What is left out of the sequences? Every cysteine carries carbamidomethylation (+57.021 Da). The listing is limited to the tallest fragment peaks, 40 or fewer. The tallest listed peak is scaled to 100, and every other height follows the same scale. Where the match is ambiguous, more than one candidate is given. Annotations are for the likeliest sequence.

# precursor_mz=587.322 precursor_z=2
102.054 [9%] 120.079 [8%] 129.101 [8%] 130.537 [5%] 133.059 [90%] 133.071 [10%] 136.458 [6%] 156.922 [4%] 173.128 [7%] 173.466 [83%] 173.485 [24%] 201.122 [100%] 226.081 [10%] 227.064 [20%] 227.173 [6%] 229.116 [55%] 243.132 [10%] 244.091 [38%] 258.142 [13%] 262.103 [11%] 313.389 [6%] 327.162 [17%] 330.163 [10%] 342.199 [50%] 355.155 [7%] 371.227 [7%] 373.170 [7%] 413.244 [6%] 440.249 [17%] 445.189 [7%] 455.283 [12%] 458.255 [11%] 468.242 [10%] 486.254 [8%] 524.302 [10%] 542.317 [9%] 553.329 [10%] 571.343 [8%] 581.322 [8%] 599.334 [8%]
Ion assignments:
ion	m/z
y1	133.06
y2	262.10
b2	229.12
b3	342.20
b4	455.28
b5	542.32
b6	599.33
y2-H2O	244.09
y4-NH3	445.19
b5-H2O	524.30
b6-H2O	581.32
a2	201.12
a6	571.34
int. IL	227.17
int. LE	243.13
int. LSG	258.14
int. SLE	330.16
int. LLSG	371.23
imm(E)	102.05
Possible peptides:
* DILLSGLSLEN (0.99)
Modifications: none | Formula: C51H88N12O19 | Matched intensity: 62% | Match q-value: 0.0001

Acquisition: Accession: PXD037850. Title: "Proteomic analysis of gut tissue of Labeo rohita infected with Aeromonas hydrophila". The sample derives from Labeo rohita. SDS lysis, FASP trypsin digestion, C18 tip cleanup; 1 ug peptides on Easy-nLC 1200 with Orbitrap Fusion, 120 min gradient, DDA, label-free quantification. Conditions of this sample: material: intestine tissue; treatment: vehicle (PBS injection); time: 48 hours post infection. Protein cleavage by trypsin. Instrument: Orbitrap Fusion (fragmentation by HCD).